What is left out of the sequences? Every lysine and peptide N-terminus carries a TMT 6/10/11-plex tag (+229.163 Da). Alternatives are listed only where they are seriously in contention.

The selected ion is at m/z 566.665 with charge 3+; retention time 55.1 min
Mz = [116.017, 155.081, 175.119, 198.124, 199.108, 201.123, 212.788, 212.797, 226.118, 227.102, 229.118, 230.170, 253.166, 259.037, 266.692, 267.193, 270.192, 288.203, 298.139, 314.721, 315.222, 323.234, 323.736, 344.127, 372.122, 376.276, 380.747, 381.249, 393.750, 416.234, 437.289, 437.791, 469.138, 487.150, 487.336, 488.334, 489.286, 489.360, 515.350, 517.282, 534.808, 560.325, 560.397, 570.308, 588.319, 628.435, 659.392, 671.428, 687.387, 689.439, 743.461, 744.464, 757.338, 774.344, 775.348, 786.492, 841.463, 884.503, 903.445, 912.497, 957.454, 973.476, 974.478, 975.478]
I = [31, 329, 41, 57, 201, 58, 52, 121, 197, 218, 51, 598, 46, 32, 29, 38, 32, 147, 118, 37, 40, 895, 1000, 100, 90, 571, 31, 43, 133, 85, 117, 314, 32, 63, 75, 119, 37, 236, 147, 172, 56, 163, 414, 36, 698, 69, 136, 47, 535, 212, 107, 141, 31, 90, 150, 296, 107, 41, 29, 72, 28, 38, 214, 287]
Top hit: GETAVPGAPEALK
ID confidence: confident
Other possibilities: none
Modified residues: only the fixed ones | Share of listed intensity explained: 46% | Protein's organism: Equus caballus | Residues the ladder does not order: G1-E2, P6-G7
Fragment ions: {"376.276": "y1", "489.360": "y2", "560.397": "y3", "689.439": "y4", "786.492": "y5", "393.750": "y5++", "416.234": "b2", "517.282": "b3", "588.319": "b4", "687.387": "b5", "841.463": "b7", "912.497": "b8", "671.428": "y4-H2O", "570.308": "b4-H2O", "489.286": "a3", "560.325": "a4", "659.392": "a5", "884.503": "a8", "226.118": "internal PGA", "298.139": "internal APE", "230.170": "whole tag"}

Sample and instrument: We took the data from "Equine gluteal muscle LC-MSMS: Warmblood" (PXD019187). Origin (species): Equus caballus. Experimental condition: strain: Warmblood; material: gluteus medius muscle; mixed groups: myofibrillar myopathy and control horses in one TMT10 set; extract: RIPA buffer protein extract, tryptic peptides. Proteolysis: trypsin. The mass spectrometer was Q Exactive HF.